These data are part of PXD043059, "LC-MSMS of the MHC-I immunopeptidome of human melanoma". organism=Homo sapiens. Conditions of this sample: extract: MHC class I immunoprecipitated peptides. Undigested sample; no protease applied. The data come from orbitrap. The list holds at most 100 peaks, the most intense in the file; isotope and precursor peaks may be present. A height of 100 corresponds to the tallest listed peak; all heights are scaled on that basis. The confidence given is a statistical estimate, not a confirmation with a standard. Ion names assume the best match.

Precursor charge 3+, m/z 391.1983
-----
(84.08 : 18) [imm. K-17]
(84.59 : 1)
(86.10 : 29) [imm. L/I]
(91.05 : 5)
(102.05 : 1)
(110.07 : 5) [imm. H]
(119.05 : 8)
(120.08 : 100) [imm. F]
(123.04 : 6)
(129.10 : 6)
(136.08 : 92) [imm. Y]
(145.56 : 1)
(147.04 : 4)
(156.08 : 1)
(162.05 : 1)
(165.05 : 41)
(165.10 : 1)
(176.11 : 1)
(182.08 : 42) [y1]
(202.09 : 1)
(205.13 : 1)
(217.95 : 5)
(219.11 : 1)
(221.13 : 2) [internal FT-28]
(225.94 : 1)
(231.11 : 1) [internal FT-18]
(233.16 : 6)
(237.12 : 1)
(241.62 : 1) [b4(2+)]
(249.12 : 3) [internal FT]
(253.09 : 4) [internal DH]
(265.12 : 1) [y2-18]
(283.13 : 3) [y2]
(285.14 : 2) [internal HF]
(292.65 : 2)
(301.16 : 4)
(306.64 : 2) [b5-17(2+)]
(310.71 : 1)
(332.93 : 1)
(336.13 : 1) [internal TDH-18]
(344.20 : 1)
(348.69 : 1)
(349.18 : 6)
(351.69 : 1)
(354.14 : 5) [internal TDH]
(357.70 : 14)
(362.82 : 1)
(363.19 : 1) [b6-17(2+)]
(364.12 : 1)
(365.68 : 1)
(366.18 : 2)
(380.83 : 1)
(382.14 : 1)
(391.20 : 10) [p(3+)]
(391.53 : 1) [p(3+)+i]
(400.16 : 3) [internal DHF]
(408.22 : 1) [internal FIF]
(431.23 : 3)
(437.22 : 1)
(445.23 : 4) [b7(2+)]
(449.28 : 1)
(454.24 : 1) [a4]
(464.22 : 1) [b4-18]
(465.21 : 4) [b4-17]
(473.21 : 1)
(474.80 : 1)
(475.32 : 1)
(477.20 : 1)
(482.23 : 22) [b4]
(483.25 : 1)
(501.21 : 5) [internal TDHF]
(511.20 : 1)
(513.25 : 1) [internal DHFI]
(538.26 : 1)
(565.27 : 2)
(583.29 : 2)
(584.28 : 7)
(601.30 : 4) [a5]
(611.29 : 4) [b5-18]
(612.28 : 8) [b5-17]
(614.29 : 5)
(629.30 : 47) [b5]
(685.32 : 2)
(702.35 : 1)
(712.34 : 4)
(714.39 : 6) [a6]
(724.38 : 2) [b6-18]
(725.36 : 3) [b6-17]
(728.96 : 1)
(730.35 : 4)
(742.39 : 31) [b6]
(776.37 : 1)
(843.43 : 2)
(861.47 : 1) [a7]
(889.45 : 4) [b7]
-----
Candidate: KTDHFIFTY [0.99]
Chemical formula: C57H78N12O15; Theoretical neutral mass: 1170.5710 Da; Error: +1.8 ppm; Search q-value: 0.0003; Taxon: Homo sapiens; Order not shown by the fragments: K1-H4